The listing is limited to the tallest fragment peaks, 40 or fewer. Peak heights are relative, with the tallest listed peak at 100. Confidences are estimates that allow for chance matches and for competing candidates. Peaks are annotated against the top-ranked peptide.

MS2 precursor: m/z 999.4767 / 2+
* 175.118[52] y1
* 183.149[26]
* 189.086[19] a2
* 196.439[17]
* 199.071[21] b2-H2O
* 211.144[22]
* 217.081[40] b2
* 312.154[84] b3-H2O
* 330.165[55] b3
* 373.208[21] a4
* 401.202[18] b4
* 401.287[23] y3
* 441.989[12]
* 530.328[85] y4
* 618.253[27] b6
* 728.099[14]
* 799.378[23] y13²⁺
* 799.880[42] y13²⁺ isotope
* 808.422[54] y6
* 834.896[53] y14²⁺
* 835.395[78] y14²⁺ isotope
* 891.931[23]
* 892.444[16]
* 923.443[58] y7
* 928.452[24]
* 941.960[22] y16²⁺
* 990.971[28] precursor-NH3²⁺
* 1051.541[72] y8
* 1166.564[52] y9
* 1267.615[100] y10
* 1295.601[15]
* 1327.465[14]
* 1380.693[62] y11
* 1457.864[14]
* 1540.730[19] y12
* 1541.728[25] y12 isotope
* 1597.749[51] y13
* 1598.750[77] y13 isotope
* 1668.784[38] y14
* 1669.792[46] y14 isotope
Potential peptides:
1) DTLAGC[+57.0215]LTDKDYDELLR | 0.99
Calculated monoisotopic mass: 1996.9412 Da
Cleavages seen: 14 of 16
Source protein: Amine oxidase (LOC115589981, A0A671U7Z9)
Protein positions: 46-62
Species: Sparus aurata
Observed mass: 1996.939 Da
Order not shown by the fragments: Y12-D13

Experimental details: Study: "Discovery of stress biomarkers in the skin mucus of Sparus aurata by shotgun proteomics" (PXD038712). This one is from Sparus aurata. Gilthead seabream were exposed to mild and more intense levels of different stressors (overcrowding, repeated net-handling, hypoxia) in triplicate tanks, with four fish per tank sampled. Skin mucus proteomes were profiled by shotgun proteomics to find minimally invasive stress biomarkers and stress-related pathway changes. Sample conditions: material: skin mucus; treatment: hypoxia. Protease used: trypsin. The data come from Q Exactive.